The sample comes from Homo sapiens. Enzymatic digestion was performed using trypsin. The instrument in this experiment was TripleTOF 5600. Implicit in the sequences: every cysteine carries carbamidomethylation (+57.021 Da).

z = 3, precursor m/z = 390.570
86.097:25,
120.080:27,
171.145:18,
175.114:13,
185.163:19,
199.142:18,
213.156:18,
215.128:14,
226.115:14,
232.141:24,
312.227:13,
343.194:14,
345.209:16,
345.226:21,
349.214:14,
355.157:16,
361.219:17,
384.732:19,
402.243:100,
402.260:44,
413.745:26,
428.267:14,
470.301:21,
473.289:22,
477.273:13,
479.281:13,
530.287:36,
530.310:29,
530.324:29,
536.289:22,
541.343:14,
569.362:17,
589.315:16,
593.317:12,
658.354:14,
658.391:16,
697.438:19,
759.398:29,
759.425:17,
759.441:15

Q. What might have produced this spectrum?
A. VVLVTGAGAGLGR
Match probability: 99%
Could also be: none found

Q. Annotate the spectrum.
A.
  402.24 y4
  530.31 y6
  759.40 y9
  86.10 immonium L/I
  232.14 y2
  473.29 y5
  345.23 y3
  697.44 b8
  199.14 b2
  569.36 b6
  658.35 y8
  312.23 b3
  477.27 y11-H2O^2

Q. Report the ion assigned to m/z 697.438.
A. Ion b8 is the peak at m/z 697.438: the first 8 residues (VVLVTGAG), charge 1+.